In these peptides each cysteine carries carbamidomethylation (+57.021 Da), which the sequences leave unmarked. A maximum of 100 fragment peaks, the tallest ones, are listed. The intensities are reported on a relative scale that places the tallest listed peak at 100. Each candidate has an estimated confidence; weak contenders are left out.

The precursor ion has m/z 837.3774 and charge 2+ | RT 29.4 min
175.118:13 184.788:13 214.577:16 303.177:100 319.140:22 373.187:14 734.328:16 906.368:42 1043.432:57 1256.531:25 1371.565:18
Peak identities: {"y2": 303.177, "y9": 1043.432, "y8": 906.368, "b13": 1256.531, "b3": 319.140, "b14": 1371.565, "y6": 734.328, "y1": 175.118}
Shortlist:
* GFNVGGVHGDMGQDQR, 90%
Modifications: none; Molecular formula: C68H104N24O24S; Calculated mass: 1672.7376 Da; Mass error: +1.6 ppm; Matched intensity: 87%; Bonds covered: 7 of 15; Order taken from the database: G1-N3, V4-V7, G9-D10, M11-Q13

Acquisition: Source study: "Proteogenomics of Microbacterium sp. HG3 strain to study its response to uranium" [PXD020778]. Source organism: Microbacterium sp. Recorded for this sample: strain: HG3. Enzyme used for proteolysis: trypsin. Recorded on Q Exactive HF.